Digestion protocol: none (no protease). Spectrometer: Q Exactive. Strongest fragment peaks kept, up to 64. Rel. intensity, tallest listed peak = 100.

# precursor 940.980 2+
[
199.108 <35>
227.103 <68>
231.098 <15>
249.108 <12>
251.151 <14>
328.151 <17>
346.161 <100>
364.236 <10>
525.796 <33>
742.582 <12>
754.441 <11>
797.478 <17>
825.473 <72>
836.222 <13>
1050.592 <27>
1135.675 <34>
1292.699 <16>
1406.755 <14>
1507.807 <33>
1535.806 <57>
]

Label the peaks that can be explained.
y2 +ET	249.108
y3 +P	346.161
b2 +LH	251.151
b3 +L	364.236
b6 +RFS	754.441
b7 +A	825.473
b9 +PQ	1050.592
b9^2+	525.796
b11 +IE	1292.699
b12 +N	1406.755
b13 +E	1535.806
y2-H2O	231.098
y3-H2O	328.151
a7	797.478
a13	1507.807
EP-CO internal	199.108
EP internal	227.103

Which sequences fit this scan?
LHLRFSAPQIENEPET
Reliability: confident

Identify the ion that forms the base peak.
The ion at m/z 346.161 is y3, corresponding to the last 3 residues (PET), charge 1+.

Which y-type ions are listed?
y2 and y3.